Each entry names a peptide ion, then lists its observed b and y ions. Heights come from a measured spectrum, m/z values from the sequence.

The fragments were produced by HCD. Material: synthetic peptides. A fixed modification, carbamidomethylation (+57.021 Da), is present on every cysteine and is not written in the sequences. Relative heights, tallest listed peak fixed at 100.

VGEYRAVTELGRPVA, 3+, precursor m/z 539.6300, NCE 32
<peaks>
157.097(9) "b2";
286.140(2) "b3";
286.176(4) "y3";
303.156(1) "b5^2";
306.695(2) "y6^2";
338.674(2) "b6^2";
442.277(1) "y4";
499.299(31) "y5";
584.844(2) "y11^2";
605.304(2) "b5";
612.383(23) "y6";
666.375(25) "y12^2";
676.341(9) "b6";
714.883(2) "b13^2";
730.896(22) "y13^2";
741.425(11) "y7";
759.407(100) "y14^2";
764.418(1) "b14^2";
775.410(6) "b7";
842.473(9) "y8";
876.457(3) "b8";
1005.500(6) "b9"
</peaks>

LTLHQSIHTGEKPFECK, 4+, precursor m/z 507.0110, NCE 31
<peaks>
147.113(9) "y1";
215.139(24) "b2";
307.143(32) "y2";
340.657(30) "y5^2";
404.705(3) "y6^2";
411.529(13) "y10^3";
436.186(7) "y3";
449.224(9) "y11^3";
465.282(4) "b4";
465.761(4) "b8^2";
478.234(4) "y12^3";
481.597(1) "b13^3";
497.737(9) "y8^2";
516.285(2) "b9^2";
520.921(4) "y13^3";
544.796(2) "b10^2";
548.261(38) "y9^2";
566.607(100) "y14^3";
573.634(1) "b15^3";
583.254(17) "y4";
593.341(3) "b5";
604.302(40) "y15^3";
609.317(8) "b11^2";
616.790(20) "y10^2";
626.977(4) "b16^3";
637.984(32) "y16^3";
673.365(7) "b12^2";
680.307(39) "y5";
716.848(12) "y12^2";
780.877(22) "y13^2";
793.457(4) "b7";
808.402(6) "y6";
849.407(10) "y14^2";
937.445(2) "y7";
994.466(7) "y8";
1095.514(6) "y9"
</peaks>

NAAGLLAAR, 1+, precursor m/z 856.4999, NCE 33
<peaks>
175.119(100) "y1";
186.087(13) "b2";
246.156(11) "y2";
257.124(19) "b3";
314.146(64) "b4";
317.193(17) "y3";
427.230(80) "b5";
430.277(14) "y4";
540.314(35) "b6";
600.383(11) "y6";
611.351(19) "b7";
671.420(10) "y7";
682.388(14) "b8"
</peaks>

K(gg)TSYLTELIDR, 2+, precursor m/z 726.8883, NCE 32
<peaks>
175.119(19) "y1";
290.146(8) "y2";
344.193(14) "b2";
403.230(9) "y3";
431.225(8) "b3";
516.314(13) "y4";
594.288(5) "b4";
645.357(12) "y5";
707.372(7) "b5";
746.404(41) "y6";
808.420(2) "b6";
859.488(35) "y7";
937.463(2) "b7";
1022.552(31) "y8";
1050.547(2) "b8";
1109.584(100) "y9";
1210.631(38) "y10"
</peaks>

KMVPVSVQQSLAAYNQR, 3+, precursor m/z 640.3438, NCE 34
<peaks>
175.119(47) "y1";
260.143(3) "b2";
303.178(9) "y2";
359.211(32) "b3";
417.220(14) "y3";
418.225(5) "y7^2";
542.795(3) "b10^2";
555.332(12) "b5";
580.284(37) "y4";
642.364(19) "b6";
651.321(61) "y5";
722.358(100) "y6";
741.433(20) "b7";
835.442(30) "y7";
869.491(11) "b8";
922.474(29) "y8";
997.550(6) "b9";
1050.533(15) "y9";
1084.582(5) "b10";
1178.591(4) "y10"
</peaks>